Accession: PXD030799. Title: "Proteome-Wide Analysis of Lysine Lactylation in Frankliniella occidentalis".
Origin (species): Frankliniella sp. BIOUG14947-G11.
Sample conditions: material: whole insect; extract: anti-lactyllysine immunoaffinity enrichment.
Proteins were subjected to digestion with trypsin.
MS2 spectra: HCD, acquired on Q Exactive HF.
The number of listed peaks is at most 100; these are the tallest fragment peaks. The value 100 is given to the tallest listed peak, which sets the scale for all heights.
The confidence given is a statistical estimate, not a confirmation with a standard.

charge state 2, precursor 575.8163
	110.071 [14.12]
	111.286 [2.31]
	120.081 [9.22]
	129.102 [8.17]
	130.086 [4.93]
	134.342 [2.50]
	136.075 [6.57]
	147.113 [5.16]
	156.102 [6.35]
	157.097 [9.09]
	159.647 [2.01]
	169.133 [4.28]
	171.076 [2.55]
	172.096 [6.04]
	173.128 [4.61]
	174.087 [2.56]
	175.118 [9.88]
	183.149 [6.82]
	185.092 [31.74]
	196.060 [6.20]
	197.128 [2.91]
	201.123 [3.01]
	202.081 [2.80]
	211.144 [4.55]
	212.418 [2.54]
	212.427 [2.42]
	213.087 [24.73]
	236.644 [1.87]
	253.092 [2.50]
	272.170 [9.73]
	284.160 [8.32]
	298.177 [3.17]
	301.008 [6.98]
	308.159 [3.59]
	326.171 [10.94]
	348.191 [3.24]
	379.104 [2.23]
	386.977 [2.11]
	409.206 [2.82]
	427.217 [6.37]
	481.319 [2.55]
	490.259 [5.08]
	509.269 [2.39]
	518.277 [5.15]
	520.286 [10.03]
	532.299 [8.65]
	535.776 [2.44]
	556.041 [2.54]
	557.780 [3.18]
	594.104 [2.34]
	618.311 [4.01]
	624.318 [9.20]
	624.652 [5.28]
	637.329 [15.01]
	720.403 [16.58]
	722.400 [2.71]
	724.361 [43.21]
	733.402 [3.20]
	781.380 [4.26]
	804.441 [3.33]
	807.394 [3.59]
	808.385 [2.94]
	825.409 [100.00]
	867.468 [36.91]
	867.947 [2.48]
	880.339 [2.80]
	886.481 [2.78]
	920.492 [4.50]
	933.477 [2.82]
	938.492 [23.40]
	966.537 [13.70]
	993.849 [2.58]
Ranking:
#1 SPVFK[+72.0211]TFPR	probable
Modified residues: lactylation on K5
Precursor neutral mass: 1149.618 Da
Residues the ladder does not order: T6-F7
Assigned peaks: 120.08 imm(F), 157.10 a2, 175.12 y1, 185.09 b2, 272.17 y2, 284.16 b3, 520.29 y4, 532.30 y8^2, 720.40 y5, 867.47 y6, 966.54 y7